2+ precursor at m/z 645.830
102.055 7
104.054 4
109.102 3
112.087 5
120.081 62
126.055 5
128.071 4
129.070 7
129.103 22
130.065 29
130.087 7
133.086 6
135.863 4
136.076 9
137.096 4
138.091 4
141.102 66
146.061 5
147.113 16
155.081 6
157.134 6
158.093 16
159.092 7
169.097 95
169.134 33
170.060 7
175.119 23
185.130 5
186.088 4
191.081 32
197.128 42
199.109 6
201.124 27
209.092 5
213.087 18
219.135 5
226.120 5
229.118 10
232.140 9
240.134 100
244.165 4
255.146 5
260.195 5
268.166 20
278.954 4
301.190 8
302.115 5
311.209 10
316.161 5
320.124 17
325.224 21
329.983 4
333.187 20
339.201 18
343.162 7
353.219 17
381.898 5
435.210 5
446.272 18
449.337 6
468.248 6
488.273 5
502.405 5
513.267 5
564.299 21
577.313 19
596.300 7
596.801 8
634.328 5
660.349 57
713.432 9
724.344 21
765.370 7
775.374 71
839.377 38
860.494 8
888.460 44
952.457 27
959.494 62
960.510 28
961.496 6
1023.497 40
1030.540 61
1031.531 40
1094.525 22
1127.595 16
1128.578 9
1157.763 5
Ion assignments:
immonium M 104.054
immonium R-NH3 112.087
y1-NH3+ 158.093
a2+ 169.134
y1+ 175.119
b2+ 197.128
y2+ 232.140
int PAA 240.134
b3+ 268.166
a4+ 311.209
y3-NH3+ 316.161
y3+ 333.187
b4+ 339.201
int PAAL 353.219
y4+ 446.272
int PAALD 468.248
y11-CH4SO++ 564.299
y5+ 577.313
y11++ 596.300
y11++ isotope 596.801
y6-CH4SO+ 660.349
y6+ 724.344
y7-CH4SO+ 775.374
y7+ 839.377
y8-CH4SO+ 888.460
y8+ 952.457
y9-CH4SO+ 959.494
y9+ 1023.497
y10-CH4SO+ 1030.540
y10+ 1094.525
Possible peptides: {"VPAALDM(ox)MLTGR": "high"}
Molecular formula: C54H95N15O17S2
Theoretical neutral mass: 1289.6472 Da
Matched intensity: 53%
Bonds covered: 11 of 11
Protein's organism: Homo sapiens
Neutral mass: 1289.645 Da

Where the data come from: Sample origin: Homo sapiens. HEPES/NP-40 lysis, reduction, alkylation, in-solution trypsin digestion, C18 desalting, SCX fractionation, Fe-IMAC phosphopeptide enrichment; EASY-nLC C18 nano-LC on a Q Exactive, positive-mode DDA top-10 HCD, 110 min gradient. The sample: material: primary macrophages; treatment: influenza A virus infection (H3N2 Udorn); time: 6 h; extract: phosphopeptide enrichment (iron affinity); method: Q Exactive positive DDA top10 HCD, 110 min gradient. Fragmented by HCD.